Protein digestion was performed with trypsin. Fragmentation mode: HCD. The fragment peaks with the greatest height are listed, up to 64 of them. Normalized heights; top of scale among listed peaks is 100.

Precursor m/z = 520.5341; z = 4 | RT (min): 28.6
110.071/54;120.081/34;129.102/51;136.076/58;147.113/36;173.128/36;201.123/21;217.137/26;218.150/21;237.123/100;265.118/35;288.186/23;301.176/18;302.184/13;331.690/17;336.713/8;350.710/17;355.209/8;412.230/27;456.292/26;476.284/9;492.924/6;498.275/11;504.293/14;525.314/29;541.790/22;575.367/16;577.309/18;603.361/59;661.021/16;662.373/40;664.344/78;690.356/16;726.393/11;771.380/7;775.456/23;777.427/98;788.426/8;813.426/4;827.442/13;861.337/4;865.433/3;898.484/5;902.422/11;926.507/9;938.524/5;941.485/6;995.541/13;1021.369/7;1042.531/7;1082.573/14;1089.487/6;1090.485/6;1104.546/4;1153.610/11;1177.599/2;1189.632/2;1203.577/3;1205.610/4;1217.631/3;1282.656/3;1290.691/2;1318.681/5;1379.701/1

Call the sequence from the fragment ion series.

The 4+ precursor ion, m/z 520.5341, has neutral mass 2078.107 Da.

y ions in order from the C-terminus, measured from water plus a proton (19.018):
y1 147.113: +128.095 = K
y2 218.150: +71.037 = A
y3 355.209: +137.059 = H
y4 412.230: +57.021 = G
y5 525.314: +113.084 = L/I
y6 662.373: +137.059 = H
y7 775.456: +113.083 = L/I
y8 938.524: +163.068 = Y
y9 995.541: +57.017 = G
y10 1082.573: +87.032 = S
y11 1153.610: +71.037 = A
y12 1282.656: +129.046 = E
y13 1379.701: +97.045 = P
From the final y ion to the whole peptide (MH+): 699.41 = a gap of unknown composition

From the N-terminus, the b series, with one proton (1.007) as its origin:
b2 201.123: +200.116 = a gap consistent with L/I + S, or T + V
b4 456.292: +255.169 = a gap consistent with R + V
b5 603.361: +147.069 = F
b ion 926.507: +323.146 = a gap consistent with H + W

b 603.361 plus y 1379.701 differs from the neutral mass plus two protons by 97.06 = P

Putting the steps together: <gap 200.116><gap 255.169>FPPEASGYLHLGHAK. This is not a full sequence. Mass does not tell L from I, so L stands for either.

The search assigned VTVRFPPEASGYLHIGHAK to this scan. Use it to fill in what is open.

200.116 Da is VT, whose residues add up to 200.116.
255.169 Da is VR, whose residues add up to 255.170.
Total: 2078.106 Da calculated, 2078.107 Da from the precursor.

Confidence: high
Peak labels: 147.113 is y1; 218.150 is y2; 355.209 is y3; 412.230 is y4; 525.314 is y5; 662.373 is y6; 331.690 is y6²⁺; 775.456 is y7; 938.524 is y8; 995.541 is y9; 498.275 is y9²⁺; 1082.573 is y10; 541.790 is y10²⁺; 1153.610 is y11; 577.309 is y11²⁺; 1282.656 is y12; 1379.701 is y13; 690.356 is y13²⁺; 492.924 is y14³⁺; 201.123 is b2; 456.292 is b4; 603.361 is b5; 302.184 is b5²⁺; 350.710 is b6²⁺; 926.507 is b8; 129.102 is y1-H2O; 173.128 is a2; 575.367 is a5; 504.293 is int TVRF; 110.071 is imm H; 120.081 is imm F; 136.076 is imm Y